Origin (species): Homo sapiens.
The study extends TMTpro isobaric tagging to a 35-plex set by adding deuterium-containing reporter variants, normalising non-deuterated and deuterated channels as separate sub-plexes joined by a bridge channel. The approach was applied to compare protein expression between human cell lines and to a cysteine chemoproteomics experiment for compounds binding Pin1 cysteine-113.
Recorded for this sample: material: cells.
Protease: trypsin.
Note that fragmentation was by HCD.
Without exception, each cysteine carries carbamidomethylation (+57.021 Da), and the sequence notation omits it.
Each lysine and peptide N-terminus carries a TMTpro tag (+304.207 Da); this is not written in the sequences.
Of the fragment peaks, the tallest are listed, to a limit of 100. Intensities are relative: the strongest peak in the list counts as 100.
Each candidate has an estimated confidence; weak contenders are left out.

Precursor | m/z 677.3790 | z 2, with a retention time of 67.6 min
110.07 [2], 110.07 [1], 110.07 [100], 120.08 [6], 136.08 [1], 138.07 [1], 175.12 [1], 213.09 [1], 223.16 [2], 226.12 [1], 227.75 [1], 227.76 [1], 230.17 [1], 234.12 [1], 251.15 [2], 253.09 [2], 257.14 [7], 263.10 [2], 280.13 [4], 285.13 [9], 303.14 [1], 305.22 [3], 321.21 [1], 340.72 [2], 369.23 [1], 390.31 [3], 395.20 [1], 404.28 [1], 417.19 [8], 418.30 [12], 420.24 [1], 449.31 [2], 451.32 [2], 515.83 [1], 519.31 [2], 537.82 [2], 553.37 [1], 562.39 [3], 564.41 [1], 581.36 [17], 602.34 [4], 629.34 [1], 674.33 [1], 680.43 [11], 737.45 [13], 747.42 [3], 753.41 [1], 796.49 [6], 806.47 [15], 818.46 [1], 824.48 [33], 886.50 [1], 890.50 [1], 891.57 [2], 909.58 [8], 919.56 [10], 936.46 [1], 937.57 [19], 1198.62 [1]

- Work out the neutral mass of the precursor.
  Applying (m/z − 1.00728) × 2 yields 1352.743 Da.

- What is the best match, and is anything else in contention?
  LYVGSLHFN
Confidence in the match: confident

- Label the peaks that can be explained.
  110.07 -> H immonium, 120.08 -> F immonium, 136.08 -> Y immonium, 223.16 -> int LH-CO, 251.15 -> int LH, 257.14 -> int HF-CO, 263.10 -> y2-NH3, 280.13 -> y2, 285.13 -> int HF, 305.22 -> cleaved tag, 390.31 -> a1, 395.20 -> int GSLH, 417.19 -> y3, 418.30 -> b1, 537.82 -> b7^2, 553.37 -> a2, 581.36 -> b2, 602.34 -> b8-H2O^2, 674.33 -> y6, 680.43 -> b3, 737.45 -> b4, 796.49 -> a5, 806.47 -> b5-H2O, 824.48 -> b5, 909.58 -> a6, 919.56 -> b6-H2O, 936.46 -> y8, 937.57 -> b6

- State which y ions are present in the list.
  y2, y3, y6 and y8.

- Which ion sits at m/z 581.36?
  m/z 581.36 is assigned as b2, that is, the first 2 residues (LY), charge 1+.

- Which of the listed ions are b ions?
  b1, b2, b3, b4, b5, b6 and b7.